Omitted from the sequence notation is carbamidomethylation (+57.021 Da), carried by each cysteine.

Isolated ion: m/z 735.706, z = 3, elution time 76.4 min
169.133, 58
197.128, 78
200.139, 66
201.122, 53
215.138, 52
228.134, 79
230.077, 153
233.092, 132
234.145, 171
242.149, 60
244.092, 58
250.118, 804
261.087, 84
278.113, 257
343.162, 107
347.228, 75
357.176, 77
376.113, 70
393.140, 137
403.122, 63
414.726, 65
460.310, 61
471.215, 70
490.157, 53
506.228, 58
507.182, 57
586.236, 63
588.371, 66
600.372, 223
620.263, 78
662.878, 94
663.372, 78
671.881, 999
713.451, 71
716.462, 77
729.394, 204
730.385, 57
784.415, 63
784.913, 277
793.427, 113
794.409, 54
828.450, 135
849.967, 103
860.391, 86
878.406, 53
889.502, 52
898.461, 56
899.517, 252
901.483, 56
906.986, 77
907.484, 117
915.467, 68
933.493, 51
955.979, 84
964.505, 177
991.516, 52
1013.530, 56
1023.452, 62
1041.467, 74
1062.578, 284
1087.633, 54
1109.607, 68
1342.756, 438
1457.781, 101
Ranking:
- NYDNLQDPGTEEIKQLLSK, probability 99%
PTMs: none
Calculated mass: 2204.0961 Da
Explained intensity: 70%
From protein: UTP--glucose-1-phosphate uridylyltransferase (100122586, A0A7M7GF71)
Protein positions: 92-110
Species: Nasonia vitripennis
Ions assigned: y2 234.145, y3 347.228, y4 460.310, y5 588.371, y6 716.462, y9 1087.633, y12 1342.756, y12++ 671.881, y13 1457.781, y13++ 729.394, y14++ 793.427, y15++ 849.967, y16++ 906.986, y17++ 964.505, b2 278.113, b3 393.140, b4 507.182, b5 620.263, y12-H2O++ 662.878, y12-NH3++ 663.372, y14-H2O++ 784.415, y14-NH3++ 784.913, y17-NH3++ 955.979, b2-NH3 261.087, b3-NH3 376.113, b4-NH3 490.157, a2 250.118, NL-CO internal 200.139, LS internal 201.122, NL internal 228.134, DN internal 230.077, LQ internal 242.149, QD internal 244.092, DNL internal 343.162, LQD internal 357.176, y16++ isotope 907.484

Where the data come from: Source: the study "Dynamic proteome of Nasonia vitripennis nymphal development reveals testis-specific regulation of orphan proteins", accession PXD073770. The sample comes from Nasonia vitripennis. Peptides were produced with trypsin as the protease. Spectra were acquired on Q Exactive HF.